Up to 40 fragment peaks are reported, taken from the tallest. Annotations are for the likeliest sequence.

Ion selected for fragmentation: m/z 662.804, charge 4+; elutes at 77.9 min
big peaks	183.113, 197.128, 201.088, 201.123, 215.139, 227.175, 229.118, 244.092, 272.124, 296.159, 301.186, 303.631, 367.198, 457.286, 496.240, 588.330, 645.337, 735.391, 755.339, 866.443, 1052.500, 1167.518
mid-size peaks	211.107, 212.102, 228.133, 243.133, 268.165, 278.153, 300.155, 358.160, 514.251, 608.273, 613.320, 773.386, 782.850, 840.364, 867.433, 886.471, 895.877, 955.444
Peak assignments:
301.186  y3 +PGK
457.286  y4 +R
588.330  y5 +M
735.391  y6 +F
866.443  y7 +M
1052.500  y9 +GE
1167.518  y10 +D
782.850  y14^2
840.364  y15^2 +D
755.339  y20^3
243.133  b2 +EL
514.251  b5 +AAE
613.320  b6 +V
895.877  y16-NH3^2
296.159  b3-H2O
367.198  b4-H2O
496.240  b5-H2O
215.139  a2
201.088  internal AE
201.123  internal EV-CO
211.107  internal EV-H2O
212.102  internal PN
228.133  internal VQ
229.118  internal EV
244.092  internal QD
272.124  internal AAE
300.155  internal AEV
358.160  internal EVE
Peptide call: ELAAEVEVQDGPNEDGEMFMRPGK (firm, 99%)
Formula: C111H174N30O41S2
Calculated monoisotopic mass: 2647.1894 Da
Intensity explained: 74%
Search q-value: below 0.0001
Protein: Cytochrome c1, heme protein, mitochondrial (CYC1, P08574)
Protein positions: 147-170
Taxon: Homo sapiens
Residues the ladder does not order: E1-L2, E7-Q9, G11-E14, G16-E17, P22-K24

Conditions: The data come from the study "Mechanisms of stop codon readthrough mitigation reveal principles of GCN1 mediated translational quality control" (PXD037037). Species listed for the study: Caenorhabditis elegans and Homo sapiens. Protein cleavage by trypsin. These are HCD spectra acquired on Q Exactive HF.